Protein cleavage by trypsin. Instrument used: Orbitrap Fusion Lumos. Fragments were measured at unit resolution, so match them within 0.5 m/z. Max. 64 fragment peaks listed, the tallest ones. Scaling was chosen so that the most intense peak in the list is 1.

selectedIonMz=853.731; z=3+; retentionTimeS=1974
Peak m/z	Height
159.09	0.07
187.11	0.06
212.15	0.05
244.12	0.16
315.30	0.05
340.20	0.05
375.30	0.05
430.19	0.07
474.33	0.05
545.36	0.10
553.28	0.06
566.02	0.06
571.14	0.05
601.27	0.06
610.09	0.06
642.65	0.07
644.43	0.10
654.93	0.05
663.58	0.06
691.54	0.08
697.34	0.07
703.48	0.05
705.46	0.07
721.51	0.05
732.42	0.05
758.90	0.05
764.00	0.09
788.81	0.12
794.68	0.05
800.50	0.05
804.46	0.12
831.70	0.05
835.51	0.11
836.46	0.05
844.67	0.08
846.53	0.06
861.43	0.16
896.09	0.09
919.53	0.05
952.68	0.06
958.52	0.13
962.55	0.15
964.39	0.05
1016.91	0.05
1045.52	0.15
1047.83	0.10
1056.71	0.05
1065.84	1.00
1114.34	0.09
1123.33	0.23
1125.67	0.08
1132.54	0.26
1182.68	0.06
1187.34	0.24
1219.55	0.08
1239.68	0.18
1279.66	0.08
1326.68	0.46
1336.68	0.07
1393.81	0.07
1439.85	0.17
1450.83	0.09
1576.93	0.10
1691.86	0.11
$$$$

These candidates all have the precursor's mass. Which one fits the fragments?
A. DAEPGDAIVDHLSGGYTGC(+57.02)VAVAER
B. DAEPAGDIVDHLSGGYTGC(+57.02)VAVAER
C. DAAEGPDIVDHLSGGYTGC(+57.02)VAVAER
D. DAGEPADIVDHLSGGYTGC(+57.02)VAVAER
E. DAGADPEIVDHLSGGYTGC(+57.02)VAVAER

Answer: E, DAGADPEIVDHLSGGYTGC(+57.02)VAVAER.

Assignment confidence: near certain, 99%
Peak labels: {"a(2)": 159.09, "b(2)": 187.11, "b(3)": 244.12, "b(4)": 315.30, "y(3)": 375.30, "b(5)": 430.19, "y(4)": 474.33, "y(5)": 545.36, "y(6)": 644.43, "y(13)-H2O++": 654.93, "y(15)++": 788.81, "y(7)": 804.46, "y(16)++": 846.53, "y(8)": 861.43, "y(17)++": 896.09, "y(18)++": 952.68, "b(19)++": 958.52, "y(9)": 962.55, "y(19)++": 1016.91, "y(20)-H2O++": 1056.71, "y(20)++": 1065.84, "y(21)-H2O++": 1114.34, "y(21)++": 1123.33, "y(10)": 1125.67, "y(11)": 1182.68, "y(23)++": 1187.34, "y(12)": 1239.68, "y(13)": 1326.68, "y(14)": 1439.85, "y(15)": 1576.93, "y(16)": 1691.86}